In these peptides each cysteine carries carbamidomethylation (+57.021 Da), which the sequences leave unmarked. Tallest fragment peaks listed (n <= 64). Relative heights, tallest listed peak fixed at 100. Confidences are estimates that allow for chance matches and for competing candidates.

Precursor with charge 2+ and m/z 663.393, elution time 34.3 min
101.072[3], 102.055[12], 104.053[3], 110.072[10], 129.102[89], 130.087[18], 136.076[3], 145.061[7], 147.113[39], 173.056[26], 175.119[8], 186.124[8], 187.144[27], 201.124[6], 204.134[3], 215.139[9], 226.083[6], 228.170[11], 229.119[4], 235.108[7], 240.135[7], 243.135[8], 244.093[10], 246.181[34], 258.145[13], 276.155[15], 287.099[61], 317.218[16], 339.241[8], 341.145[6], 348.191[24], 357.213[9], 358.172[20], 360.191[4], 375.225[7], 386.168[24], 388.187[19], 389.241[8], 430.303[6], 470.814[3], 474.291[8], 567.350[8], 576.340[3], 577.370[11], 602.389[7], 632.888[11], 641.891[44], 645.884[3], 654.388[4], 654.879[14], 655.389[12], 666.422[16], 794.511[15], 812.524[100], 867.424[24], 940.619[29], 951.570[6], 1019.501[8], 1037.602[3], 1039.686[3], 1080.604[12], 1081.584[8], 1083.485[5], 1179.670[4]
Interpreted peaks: {"147.113": "y_1 +K", "246.181": "y_2 +V", "375.225": "y_3 +E", "474.291": "y_4 +V", "602.389": "y_5 +K", "812.524": "y_7 +PI", "940.619": "y_8 +K", "470.814": "y_8++", "1039.686": "y_9 +V", "577.370": "y_10++ +N", "173.056": "b_1 +[Carbamyl]-E", "287.099": "b_2 +N", "386.168": "b_3 +V", "951.570": "b_8", "1080.604": "b_9 +E", "1179.670": "b_10 +V", "129.102": "y_1-H2O", "130.087": "y_1-NH3", "228.170": "y_2-H2O", "357.213": "y_3-H2O", "794.511": "y_7-H2O", "145.061": "a_1", "358.172": "a_3", "654.388": "precursor-H2O++", "654.879": "precursor-NH3++", "201.124": "int VE-CO", "229.119": "int VE", "339.241": "int KPI", "567.350": "int PIKVE", "666.422": "int PIKVEV", "102.055": "imm(E)"}
Proposed peptides:
* [Carbamyl]-ENVKPIKVEVK [firm]
Matched intensity: 64% | Organism: Homo sapiens | Neutral mass: 1324.771 Da | Stretches of unproven order: P5-I6

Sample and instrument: The sample comes from Homo sapiens. Conditions of this sample: strain: U2OS; treatment: hydroxyurea; time: 2 h; extract: His10-SUMO-2 conjugate purification (denaturing). Proteolytic enzyme: trypsin. Fragmentation type: HCD.